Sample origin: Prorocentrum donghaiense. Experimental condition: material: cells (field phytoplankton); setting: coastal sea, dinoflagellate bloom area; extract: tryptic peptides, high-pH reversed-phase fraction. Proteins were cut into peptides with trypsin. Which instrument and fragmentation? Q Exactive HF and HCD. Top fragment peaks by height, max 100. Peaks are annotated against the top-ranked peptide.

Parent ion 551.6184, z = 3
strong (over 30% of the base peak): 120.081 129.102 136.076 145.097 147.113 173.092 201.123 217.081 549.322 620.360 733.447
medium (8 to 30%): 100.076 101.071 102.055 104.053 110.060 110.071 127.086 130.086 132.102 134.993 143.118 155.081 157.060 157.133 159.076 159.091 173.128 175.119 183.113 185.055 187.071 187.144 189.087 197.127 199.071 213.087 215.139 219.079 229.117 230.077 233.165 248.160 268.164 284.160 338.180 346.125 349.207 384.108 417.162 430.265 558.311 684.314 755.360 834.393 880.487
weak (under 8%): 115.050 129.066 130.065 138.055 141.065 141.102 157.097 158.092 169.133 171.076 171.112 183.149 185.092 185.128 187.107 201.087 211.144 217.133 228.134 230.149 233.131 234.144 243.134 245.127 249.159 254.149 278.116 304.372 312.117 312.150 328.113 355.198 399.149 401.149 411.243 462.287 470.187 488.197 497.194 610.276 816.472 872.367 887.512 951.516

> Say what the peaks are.
147.113 is y1 +K, 248.160 is y2 +T, 349.207 is y3 +T, 462.287 is y4 +L, 549.322 is y5 +S, 620.360 is y6 +A, 733.447 is y7 +I, 880.487 is y8 +M[+15.9949], 951.516 is y9 +A, 173.092 is b2 +AT, 129.102 is y1-H2O, 130.086 is y1-NH3, 230.149 is y2-H2O, 887.512 is y9-CH4SO, 155.081 is b2-H2O, 268.164 is b3-H2O, 355.198 is b4-H2O, 684.314 is b7-H2O, 755.360 is b8-H2O, 145.097 is a2, 328.113 is int SEE-H2O, 346.125 is int SEE, 417.162 is int SEEA, 102.055 is E immonium, 104.053 is M immonium

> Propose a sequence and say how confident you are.
ATISEEAAM[+15.9949]IASLTTK
P(correct): 99%

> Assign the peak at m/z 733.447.
Ion y7 is the peak at m/z 733.447: the last 7 residues (IASLTTK), charge 1+.

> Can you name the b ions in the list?
b2.

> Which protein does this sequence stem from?
Uncharacterized protein (PCOR1329_LOCUS35755, A0ABN9T626, Prorocentrum cordatum), residues 63 to 78 (shared; other genes: 1).

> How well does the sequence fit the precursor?
The calculated value is m/z 551.6186, and the resulting error is -0.3 ppm.